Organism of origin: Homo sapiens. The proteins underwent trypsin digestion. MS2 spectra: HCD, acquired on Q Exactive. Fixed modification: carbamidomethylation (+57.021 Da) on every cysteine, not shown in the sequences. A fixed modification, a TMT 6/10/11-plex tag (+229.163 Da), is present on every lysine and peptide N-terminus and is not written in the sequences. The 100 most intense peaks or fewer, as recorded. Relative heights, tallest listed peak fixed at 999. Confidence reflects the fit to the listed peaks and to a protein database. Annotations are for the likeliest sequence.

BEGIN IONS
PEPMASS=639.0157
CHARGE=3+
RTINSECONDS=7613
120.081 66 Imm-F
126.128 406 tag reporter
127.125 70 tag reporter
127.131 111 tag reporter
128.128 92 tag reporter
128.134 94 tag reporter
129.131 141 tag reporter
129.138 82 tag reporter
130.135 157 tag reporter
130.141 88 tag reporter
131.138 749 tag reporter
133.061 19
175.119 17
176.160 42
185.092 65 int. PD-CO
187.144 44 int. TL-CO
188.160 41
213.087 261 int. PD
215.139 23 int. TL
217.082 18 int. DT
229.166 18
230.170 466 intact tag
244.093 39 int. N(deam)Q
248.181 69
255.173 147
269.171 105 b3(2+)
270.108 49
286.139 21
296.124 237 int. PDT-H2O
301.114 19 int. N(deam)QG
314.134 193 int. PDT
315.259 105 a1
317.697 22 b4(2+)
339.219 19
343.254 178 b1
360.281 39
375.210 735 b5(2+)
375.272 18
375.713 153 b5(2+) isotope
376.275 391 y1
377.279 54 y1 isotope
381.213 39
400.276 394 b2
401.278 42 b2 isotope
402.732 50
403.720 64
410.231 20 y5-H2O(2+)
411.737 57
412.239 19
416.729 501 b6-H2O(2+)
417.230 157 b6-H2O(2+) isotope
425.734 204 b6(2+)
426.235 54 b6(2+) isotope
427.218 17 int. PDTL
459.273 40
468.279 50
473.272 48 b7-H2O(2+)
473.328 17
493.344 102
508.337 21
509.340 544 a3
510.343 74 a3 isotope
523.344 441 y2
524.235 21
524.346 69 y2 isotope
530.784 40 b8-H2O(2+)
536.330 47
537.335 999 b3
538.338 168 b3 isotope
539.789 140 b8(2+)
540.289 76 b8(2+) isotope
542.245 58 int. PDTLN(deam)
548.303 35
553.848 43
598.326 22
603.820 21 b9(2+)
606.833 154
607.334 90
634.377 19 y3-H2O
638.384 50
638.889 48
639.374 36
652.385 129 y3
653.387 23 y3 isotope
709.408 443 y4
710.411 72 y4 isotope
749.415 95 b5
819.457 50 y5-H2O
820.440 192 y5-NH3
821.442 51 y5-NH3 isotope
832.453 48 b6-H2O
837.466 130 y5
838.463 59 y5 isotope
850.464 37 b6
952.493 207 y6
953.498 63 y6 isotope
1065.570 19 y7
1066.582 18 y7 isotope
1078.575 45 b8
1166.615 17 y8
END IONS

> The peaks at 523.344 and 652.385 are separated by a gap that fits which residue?
Observed difference: 129.041. Matching residue: glutamate (E). Residue mass: 129.043.

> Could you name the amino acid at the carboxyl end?
Lysine, written K.

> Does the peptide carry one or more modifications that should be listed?
Yes (deamidation on N8).

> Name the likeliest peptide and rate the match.
LGHPDTLN(deam)QGEFK
Reliability: 99%

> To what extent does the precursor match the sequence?
The m/z should be 639.0157 in theory, so the error is 0.0 ppm.

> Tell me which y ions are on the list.
y1, y2, y3, y4, y5, y6, y7 and y8.